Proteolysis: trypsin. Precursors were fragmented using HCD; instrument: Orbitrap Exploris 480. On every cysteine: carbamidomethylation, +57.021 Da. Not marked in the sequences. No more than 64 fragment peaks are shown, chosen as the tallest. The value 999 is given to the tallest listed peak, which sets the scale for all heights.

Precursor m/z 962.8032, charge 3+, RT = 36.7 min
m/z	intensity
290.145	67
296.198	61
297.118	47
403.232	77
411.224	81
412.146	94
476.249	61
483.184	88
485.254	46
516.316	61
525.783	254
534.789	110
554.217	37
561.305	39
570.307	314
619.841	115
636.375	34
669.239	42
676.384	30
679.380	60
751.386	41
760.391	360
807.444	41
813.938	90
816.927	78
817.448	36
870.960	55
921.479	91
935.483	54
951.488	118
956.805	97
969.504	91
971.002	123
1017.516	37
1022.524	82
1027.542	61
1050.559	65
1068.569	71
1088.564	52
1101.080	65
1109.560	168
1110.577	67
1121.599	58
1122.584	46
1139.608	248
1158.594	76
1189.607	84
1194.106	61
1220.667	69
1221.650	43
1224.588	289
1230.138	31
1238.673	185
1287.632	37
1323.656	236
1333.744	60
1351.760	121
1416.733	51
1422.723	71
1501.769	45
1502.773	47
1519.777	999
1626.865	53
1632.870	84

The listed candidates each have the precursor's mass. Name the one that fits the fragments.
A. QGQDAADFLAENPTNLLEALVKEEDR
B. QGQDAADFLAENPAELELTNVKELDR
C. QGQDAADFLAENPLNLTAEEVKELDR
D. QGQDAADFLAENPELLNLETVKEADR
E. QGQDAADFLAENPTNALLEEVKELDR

QGQDAADFLAENPLNLTAEEVKELDR (C).

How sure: very likely, 90%
Fragment ions: 971.00 = y_17(2+), 956.81 = parent-H2O(3+), 412.15 = b_4-NH3, 813.94 = y_14(2+), 483.18 = b_5-NH3, 1189.61 = y_10, 403.23 = y_3, 1158.59 = y_20(2+), 290.15 = y_2, 1101.08 = y_19(2+), 1027.54 = y_18(2+), 1194.11 = y_21(2+), 870.96 = y_15(2+), 935.48 = y_16(2+), 1626.87 = y_14, 1088.56 = y_9, 1416.73 = y_12, 297.12 = b_3-NH3, 669.24 = b_7-NH3, 554.22 = b_6-NH3, 1017.52 = y_8